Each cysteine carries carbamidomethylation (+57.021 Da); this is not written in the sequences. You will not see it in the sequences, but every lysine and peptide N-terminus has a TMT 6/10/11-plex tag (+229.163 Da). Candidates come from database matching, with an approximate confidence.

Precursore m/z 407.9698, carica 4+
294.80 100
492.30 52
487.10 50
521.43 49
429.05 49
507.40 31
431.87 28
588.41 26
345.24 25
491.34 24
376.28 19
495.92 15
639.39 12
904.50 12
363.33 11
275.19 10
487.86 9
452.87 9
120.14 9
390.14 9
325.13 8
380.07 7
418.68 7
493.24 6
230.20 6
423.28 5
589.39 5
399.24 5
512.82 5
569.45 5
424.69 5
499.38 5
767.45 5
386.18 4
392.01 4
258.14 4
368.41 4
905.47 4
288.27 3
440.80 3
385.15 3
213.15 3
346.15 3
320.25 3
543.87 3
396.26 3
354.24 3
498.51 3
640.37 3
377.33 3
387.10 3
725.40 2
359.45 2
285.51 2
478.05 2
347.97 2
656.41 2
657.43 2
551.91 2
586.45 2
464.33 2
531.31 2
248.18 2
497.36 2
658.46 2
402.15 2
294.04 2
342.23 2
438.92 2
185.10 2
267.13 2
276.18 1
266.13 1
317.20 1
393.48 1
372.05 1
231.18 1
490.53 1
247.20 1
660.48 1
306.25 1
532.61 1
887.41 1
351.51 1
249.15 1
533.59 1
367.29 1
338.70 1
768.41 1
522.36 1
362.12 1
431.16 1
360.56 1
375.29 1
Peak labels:
376.28	y1 +K
491.34	y2 +D
588.41	y3 +P
294.80	y3^2+
725.40	y4 +H
363.33	y4^2+
431.87	y5^2+ +H
495.92	y6^2+ +Q
569.45	y7^2+ +F
429.05	y8^3+ +F
345.24	b1 +D
492.30	b2 +F
639.39	b3 +F
767.45	b4 +Q
904.50	b5 +H
452.87	b5^2+
521.43	b6^2+ +H
120.14	Imm-F
377.33	y1 iso1
493.24	b2 iso1
589.39	y3 iso1
640.37	b3 iso1
768.41	b4 iso1
905.47	b5 iso1
Best hit: DFFQHHPDK
Confidence: 99%
Lower-ranked matches: none in contention
PTMs: only the fixed ones
Calculated monoisotopic mass: 1627.8513 Da
Precursor error: -0.7 ppm
Intensity explained: 63%
Cleavages seen: 8 of 8
Protein: Centrosome-associated protein ALMS1 (ALMS1, Q8TCU4)
Organism: Homo sapiens
Residues the ladder does not order: none

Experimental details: Sampled organism(s): Homo sapiens. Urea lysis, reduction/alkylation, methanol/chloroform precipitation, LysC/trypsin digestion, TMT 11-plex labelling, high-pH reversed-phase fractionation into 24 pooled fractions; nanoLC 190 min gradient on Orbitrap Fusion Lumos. Sample conditions: run type: fraction series; strain: Jurkat; material: cells; health: T-cell acute lymphoblastic leukemia cell line; time: 4 hours; tmt channels: vehicle (DMSO) x3, ALV1 1 µM, ALV2 1 µM; fraction: 22. Proteins were proteolysed with trypsin. The peptide ions were fragmented by CID; the mass spectrometer was Orbitrap Fusion Lumos. Fragment masses are of low resolution, good to about 0.5 m/z.